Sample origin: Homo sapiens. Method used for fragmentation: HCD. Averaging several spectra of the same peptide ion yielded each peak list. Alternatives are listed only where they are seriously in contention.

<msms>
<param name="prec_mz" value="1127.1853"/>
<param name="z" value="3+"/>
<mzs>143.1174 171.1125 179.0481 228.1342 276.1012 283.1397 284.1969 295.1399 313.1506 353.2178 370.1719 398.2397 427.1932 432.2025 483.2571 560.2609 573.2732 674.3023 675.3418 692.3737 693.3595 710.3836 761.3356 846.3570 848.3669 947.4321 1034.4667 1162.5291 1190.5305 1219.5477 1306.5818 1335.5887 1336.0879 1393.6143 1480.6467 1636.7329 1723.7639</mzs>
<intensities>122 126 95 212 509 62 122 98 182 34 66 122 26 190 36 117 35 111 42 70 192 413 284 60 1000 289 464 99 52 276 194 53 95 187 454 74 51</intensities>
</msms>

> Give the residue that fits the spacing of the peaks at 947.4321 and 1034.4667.
The gap is 87.0346, which matches serine (S), residue mass 87.0320.

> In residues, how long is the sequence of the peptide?
Peptide length = 34 residues.

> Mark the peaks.
179.0481 [y1], 276.1012 [y2], 432.2025 [y3], 560.2609 [y4], 674.3023 [y5], 761.3356 [y6], 848.3669 [y7], 947.4321 [y8], 1034.4667 [y9], 1162.5291 [y10], 1219.5477 [y11], 1306.5818 [y12], 1393.6143 [y13], 1480.6467 [y14], 1636.7329 [y16], 1723.7639 [y17], 1335.5887 [y27²⁺], 171.1125 [b2], 284.1969 [b3], 398.2397 [b4], 710.3836 [b7], 692.3737 [b7-H2O], 693.3595 [b7-NH3], 143.1174 [a2], 228.1342 [LN internal], 283.1397 [QPG internal], 295.1399 [PSQ-H2O internal], 313.1506 [PSQ internal], 370.1719 [SQPG internal], 427.1932 [NPSQ internal], 1336.0879 [y27²⁺ 13C]

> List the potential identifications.
GILNPSQPGQSSSSSQTSGVSSSGQSVSSNQRPC[Carbamidomethyl] (confidence 99%)

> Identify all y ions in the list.
y1, y2, y3, y4, y5, y6, y7, y8, y9, y10, y11, y12, y13, y14, y16, y17 and y27.

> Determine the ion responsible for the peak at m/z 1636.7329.
m/z 1636.7329 represents y16, namely the last 16 residues (GVSSSGQSVSSNQRPC), charge 1+.

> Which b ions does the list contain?
b2, b3, b4 and b7.